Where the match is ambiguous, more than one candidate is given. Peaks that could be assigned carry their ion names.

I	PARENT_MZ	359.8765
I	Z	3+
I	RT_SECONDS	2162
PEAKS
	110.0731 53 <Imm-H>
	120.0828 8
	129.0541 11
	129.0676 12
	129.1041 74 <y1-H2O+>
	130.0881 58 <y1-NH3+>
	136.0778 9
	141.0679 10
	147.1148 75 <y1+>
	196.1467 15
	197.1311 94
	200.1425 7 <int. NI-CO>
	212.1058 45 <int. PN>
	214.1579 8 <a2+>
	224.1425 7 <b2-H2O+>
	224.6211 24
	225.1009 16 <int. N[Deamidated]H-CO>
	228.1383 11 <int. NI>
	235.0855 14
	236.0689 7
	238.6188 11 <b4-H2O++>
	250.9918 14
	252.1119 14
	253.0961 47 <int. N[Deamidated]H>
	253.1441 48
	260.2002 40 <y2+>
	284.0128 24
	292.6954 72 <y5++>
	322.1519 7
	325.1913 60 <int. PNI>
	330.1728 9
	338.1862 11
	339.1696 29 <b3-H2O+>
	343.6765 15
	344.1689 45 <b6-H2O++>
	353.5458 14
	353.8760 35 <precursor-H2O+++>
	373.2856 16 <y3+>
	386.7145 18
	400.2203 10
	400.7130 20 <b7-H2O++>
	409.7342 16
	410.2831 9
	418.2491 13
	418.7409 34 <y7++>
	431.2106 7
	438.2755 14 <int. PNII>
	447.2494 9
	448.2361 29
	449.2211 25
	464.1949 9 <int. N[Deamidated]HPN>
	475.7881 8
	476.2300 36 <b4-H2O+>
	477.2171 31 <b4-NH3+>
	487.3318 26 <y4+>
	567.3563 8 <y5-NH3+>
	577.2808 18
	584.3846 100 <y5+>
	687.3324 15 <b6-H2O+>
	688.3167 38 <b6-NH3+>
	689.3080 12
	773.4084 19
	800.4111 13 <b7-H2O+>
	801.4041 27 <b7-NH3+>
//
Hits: {"QLN[Deamidated]HPNIIK": "95%", "Q[Deamidated]LNHPNIIK": "5%"}
Modifications: deamidation on N3
Precursor mass error: +9.1 ppm
Matched intensity: 66%
Cleavages seen: 6 of 8
Protein match: Serine/threonine-protein kinase Nek6 (NEK6, Q9HC98)
Residues: 99-107

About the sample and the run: Sample from Homo sapiens. The digest was prepared with trypsin. Dissociation method: HCD.